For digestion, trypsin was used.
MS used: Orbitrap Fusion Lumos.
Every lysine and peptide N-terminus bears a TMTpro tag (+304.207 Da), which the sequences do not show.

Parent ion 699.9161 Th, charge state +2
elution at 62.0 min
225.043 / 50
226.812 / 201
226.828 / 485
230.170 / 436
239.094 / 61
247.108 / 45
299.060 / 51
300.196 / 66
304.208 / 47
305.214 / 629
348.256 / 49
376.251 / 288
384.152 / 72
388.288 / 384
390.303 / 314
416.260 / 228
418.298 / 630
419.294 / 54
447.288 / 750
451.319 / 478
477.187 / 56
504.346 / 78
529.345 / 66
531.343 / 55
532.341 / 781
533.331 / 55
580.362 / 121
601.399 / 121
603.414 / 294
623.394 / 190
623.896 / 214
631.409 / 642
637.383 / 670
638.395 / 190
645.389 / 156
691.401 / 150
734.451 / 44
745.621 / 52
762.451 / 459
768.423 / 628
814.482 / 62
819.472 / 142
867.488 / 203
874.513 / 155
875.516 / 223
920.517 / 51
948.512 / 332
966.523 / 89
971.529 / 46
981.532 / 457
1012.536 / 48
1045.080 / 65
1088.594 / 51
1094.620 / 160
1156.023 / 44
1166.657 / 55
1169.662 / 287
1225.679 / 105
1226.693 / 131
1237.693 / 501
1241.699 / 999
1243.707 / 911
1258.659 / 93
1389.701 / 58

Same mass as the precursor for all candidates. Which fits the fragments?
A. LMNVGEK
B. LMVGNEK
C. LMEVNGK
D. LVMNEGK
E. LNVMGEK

(E)
Tally of matched b and y ions: 8 for A, 6 for B, 4 for C, 6 for D and 12 for E.

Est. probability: 0.99
Fragment annotation:
y1 451.319
y2 580.362
y3 637.383
y4 768.423
y5 867.488
y6 981.532
b1 418.298
b2 532.341
b3 631.409
b4 762.451
b5 819.472
b6 948.512
a1 390.303
a2 504.346
a3 603.414
a4 734.451
a6 920.517
prec-NH3++ 691.401
cleaved tag 305.214